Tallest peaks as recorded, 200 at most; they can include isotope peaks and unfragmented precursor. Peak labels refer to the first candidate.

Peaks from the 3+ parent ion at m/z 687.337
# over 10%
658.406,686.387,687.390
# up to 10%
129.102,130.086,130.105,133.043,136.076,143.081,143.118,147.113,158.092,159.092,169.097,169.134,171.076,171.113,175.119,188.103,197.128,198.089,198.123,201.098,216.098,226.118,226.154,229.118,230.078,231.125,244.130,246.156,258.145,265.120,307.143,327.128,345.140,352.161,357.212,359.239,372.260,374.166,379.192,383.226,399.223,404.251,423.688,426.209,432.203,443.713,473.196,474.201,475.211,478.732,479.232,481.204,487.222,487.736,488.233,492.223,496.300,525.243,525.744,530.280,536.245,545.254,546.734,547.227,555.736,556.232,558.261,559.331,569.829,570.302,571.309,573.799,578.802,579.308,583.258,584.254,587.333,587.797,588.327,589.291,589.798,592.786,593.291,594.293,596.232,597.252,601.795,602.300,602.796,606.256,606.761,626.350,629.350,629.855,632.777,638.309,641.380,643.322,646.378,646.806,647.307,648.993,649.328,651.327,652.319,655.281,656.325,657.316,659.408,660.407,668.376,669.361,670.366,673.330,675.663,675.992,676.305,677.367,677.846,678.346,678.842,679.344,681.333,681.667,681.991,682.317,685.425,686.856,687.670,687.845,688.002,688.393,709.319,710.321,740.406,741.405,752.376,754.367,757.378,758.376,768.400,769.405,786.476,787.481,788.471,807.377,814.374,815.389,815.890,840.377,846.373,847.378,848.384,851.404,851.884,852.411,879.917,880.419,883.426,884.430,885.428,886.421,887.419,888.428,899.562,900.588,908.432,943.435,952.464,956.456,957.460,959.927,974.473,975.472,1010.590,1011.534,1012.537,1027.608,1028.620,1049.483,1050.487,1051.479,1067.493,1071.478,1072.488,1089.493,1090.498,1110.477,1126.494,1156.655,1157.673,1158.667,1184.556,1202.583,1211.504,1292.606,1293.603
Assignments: 175.119 [y1+ +R], 246.156 [y2+ +A], 359.239 [y3+ +L], 496.300 [y4+ +H], 656.325 [y5+ +C(cam)], 757.378 [y6+ +T], 379.192 [y6++], 886.421 [y7+ +E], 443.713 [y7++], 1049.483 [y8+ +Y], 525.243 [y8++], 589.291 [y9++ +K], 1292.606 [y10+ +D], 646.806 [y10++], 648.993 [y16+++], 230.078 [b2+ +DN], 487.222 [b4+ +TR], 558.261 [b5+ +A], 768.400 [b7+ +PI], 883.426 [b8+ +D], 587.797 [b10++ +KY], 652.319 [b11++ +E], 158.092 [y1-NH3+], 740.406 [a7+], 681.333 [parent-H2O+++], 357.212 [int. IDK], 133.043 [imm. C(cam)], 136.076 [imm. Y], 525.744 [y8++ M+1], 589.798 [y9++ M+1], 647.307 [y10++ M+1], 649.328 [y16+++ M+1], 681.667 [parent-H2O+++ M+1], 741.405 [a7+ M+1], 758.376 [y6+ M+1], 769.405 [b7+ M+1], 884.430 [b8+ M+1], 885.428 [b8+ M+2], 887.419 [y7+ M+1], 888.428 [y7+ M+2], 1050.487 [y8+ M+1], 1293.603 [y10+ M+1]
Proposed sequence: DNTRAPIDKYETC(cam)HLAR
Probability: 99%
PTMs: carbamidomethylation on C13
Explained intensity: 14%
Backbone bonds with an ion: 14 of 16
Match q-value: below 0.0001
Precursor neutral mass: 2058.989 Da

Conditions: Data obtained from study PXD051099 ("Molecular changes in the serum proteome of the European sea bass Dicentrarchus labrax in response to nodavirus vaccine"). Species: Dicentrarchus labrax. Protease: trypsin. For these measurements the instrument was Orbitrap Exploris 480.